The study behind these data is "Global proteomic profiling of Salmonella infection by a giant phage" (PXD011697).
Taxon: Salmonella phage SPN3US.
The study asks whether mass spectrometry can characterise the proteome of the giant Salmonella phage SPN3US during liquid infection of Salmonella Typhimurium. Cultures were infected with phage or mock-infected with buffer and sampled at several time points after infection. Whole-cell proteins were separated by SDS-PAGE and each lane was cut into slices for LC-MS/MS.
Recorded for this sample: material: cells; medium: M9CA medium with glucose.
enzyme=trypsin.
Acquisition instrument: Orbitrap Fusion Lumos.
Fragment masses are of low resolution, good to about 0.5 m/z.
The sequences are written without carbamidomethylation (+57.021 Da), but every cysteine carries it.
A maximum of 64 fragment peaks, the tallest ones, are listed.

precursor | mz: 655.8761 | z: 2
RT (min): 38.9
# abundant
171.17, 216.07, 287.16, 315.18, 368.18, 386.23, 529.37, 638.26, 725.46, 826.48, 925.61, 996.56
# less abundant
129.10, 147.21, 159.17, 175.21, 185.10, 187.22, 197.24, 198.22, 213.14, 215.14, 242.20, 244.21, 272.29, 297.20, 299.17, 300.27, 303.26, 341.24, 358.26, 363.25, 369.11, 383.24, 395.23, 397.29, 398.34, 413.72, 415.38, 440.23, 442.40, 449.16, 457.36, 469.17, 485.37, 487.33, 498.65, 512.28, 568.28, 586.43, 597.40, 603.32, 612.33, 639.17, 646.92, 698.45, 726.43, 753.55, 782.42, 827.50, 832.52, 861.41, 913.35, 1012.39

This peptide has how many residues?
Peptide length = 13 residues.

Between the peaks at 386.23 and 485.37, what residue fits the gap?
The residue mass of valine (V) is 99.07, which matches the gap of 99.14.

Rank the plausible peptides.
SGAVAVTPVPERK
Probability: 99%

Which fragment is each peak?
y1-H2O: 129.10
y1: 147.21
b3: 216.07
a4: 287.16
b4-H2O: 297.20
y2: 303.26
b4: 315.18
a5: 358.26
y6++: 363.25
b5-H2O: 368.18
b5: 386.23
y7++: 413.72
y3-NH3: 415.38
a6: 457.36
b6: 485.37
y4-NH3: 512.28
y4: 529.37
b7-H2O: 568.28
b7: 586.43
y12++: 612.33
precursor-H2O++: 646.92
y6: 725.46
y6 13C: 726.43
b9: 782.42
y7: 826.48
y7 13C: 827.50
b10-H2O: 861.41
y8: 925.61
y9: 996.56

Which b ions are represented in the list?
b3, b4, b5, b6, b7 and b9.

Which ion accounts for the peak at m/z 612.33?
m/z 612.33 is y12++: the last 12 residues (GAVAVTPVPERK), charge 2+.